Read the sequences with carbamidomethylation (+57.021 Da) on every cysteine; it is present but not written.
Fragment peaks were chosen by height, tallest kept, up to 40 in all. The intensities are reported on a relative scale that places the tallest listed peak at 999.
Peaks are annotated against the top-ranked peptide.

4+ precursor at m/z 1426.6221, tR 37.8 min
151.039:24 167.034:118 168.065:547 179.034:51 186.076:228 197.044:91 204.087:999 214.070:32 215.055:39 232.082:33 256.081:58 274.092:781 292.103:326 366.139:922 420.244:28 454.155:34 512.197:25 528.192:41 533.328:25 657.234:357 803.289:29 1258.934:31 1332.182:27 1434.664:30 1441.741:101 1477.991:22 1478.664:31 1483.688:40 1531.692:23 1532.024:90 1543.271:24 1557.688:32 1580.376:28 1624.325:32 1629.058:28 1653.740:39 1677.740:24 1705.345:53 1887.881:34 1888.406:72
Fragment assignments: no assignments
Suggested sequence: unassigned
Measured neutral mass: 5702.459 Da

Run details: Sample details: material: plasma. The protein sample was treated with trypsin for digestion. Fragmentation mode: HCD.